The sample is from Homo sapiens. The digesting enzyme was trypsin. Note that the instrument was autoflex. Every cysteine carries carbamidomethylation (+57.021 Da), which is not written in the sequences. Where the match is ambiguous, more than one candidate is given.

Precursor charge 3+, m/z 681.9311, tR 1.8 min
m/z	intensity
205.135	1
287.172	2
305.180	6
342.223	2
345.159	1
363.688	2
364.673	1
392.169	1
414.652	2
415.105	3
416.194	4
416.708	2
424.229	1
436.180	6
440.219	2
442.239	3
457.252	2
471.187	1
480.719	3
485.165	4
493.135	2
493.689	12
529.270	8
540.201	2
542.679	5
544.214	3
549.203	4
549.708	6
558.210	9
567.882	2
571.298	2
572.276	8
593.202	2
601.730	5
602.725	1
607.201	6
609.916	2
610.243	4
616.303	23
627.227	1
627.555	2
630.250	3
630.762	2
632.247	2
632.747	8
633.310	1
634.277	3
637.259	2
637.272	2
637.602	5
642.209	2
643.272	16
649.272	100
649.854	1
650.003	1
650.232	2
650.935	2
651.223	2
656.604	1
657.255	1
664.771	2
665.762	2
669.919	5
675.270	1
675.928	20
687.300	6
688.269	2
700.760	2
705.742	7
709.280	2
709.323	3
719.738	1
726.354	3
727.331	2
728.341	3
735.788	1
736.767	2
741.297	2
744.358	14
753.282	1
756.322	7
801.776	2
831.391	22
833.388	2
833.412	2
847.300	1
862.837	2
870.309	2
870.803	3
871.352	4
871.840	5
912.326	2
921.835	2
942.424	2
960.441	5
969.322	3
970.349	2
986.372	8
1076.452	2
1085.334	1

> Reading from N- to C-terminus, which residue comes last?
K = lysine.

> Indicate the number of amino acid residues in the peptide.
The peptide is 18 residues long.

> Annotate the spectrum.
  305.180 y3
  442.239 y4
  529.270 y5
  616.303 y6
  744.358 y7
  831.391 y8
  416.194 y8²⁺
  960.441 y9
  480.719 y9²⁺
  736.767 y13²⁺
  342.223 b3
  457.252 b4
  572.276 b5
  687.300 b6
  969.322 b8
  485.165 b8²⁺
  542.679 b9²⁺
  607.201 b10²⁺
  801.776 b14²⁺
  870.309 b15²⁺
  287.172 y3-H2O
  424.229 y4-H2O
  726.354 y7-H2O
  727.331 y7-NH3
  942.424 y9-H2O
  630.250 y12-H3PO4²⁺
  440.219 b4-NH3
  756.322 b7-H3PO4
  871.352 b8-H3PO4
  436.180 b8-H3PO4²⁺
  986.372 b9-H3PO4
  493.689 b9-H3PO4²⁺
  558.210 b10-H3PO4²⁺
  601.730 b11-H3PO4²⁺
  642.209 b11-NH3²⁺
  665.762 b12-H3PO4²⁺
  705.742 b12-H2O²⁺
  709.280 b13-H3PO4²⁺
  871.840 b16-H3PO4²⁺
  912.326 b16-NH3²⁺
  649.272 p-H3PO4³⁺
  675.928 p-H2O³⁺
  870.803 b15²⁺ isotope

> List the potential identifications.
GRKDDDS[Phospho]DDESQSSHTGK [0.99]

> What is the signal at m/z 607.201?
m/z 607.201 corresponds to b10²⁺, i.e. the first 10 residues (GRKDDDSDDE), charge 2+.

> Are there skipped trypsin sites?
Count: 2. Location: after R2 and K3.